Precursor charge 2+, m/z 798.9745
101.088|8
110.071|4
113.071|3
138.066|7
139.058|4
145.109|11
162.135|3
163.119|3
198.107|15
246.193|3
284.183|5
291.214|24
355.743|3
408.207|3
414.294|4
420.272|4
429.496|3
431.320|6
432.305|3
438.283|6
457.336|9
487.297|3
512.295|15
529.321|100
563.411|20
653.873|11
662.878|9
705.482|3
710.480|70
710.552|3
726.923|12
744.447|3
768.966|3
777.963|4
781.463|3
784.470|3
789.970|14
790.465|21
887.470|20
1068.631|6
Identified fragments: 291.21 = y1, 563.41 = y2, 710.48 = y3, 1068.63 = y7, 414.29 = b2, 529.32 = b3, 887.47 = b7, 653.87 = b9++, 512.30 = b3-NH3, 789.97 = prec-H2O++, 790.47 = prec-NH3++, 420.27 = FK(+144.10) internal, 145.11 = cleaved tag
Peptide: (+144.10)-RLDGSVDFK(+144.10)K(+144.10)
Confidence in the match: almost certain, 99%
Cleavages seen: 5 of 9
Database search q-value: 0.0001
Precursor neutral mass: 1595.934 Da

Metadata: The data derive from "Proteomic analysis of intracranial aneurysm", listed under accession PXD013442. This sample is of Homo sapiens origin. Sample details: material: brain vessel tissue; groups in itraq mix: control and three intracranial aneurysm subgroups (pooled). Cleavage enzyme: trypsin. Acquisition details: instrument LTQ Orbitrap, fragmentation HCD.